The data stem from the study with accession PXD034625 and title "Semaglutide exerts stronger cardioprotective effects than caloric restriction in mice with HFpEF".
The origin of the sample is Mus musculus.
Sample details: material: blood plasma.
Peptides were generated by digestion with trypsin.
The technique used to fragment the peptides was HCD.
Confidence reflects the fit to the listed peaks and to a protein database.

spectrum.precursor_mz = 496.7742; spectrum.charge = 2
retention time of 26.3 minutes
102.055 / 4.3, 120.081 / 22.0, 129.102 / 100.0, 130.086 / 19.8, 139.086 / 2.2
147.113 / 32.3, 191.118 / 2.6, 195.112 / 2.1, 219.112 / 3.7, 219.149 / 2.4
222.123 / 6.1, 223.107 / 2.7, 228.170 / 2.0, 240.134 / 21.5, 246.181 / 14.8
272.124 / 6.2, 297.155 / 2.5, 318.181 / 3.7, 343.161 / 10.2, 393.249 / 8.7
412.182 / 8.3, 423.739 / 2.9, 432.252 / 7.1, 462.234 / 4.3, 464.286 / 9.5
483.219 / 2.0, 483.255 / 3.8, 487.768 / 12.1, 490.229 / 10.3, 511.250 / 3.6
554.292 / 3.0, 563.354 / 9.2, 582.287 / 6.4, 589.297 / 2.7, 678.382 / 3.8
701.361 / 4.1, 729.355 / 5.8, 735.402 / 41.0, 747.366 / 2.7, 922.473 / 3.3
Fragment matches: y1 +K 147.113, y2 +V 246.181, y3 +F 393.249, y4 +A 464.286, y5 +V 563.354, y6 +D 678.382, y7 +G 735.402, y8++ +K 432.252, b7 747.366, y1-H2O 129.102, y1-NH3 130.086, y2-H2O 228.170, y8-NH3++ 423.739, b2-H2O 240.134, b3-H2O 297.155, b4-H2O 412.182, b5-H2O 511.250, b6-H2O 582.287, b7-H2O 729.355, a1 102.055, parent-H2O++ 487.768, internal AF-CO 191.118, internal AF 219.112, internal GDV 272.124, internal VAF 318.181, internal GDVA 343.161, immonium F 120.081
Putative IDs:
* EKGDVAFVK [confident, 99%]
Modified residues: none; Chemical formula: C45H73N11O14; Calculated mass: 991.5338 Da; Precursor error: +0.0 ppm; Cleavages seen: 8 of 8; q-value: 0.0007; Measured neutral mass: 991.534 Da; Cleavage: one end was not made by the enzyme; Order taken from the database: none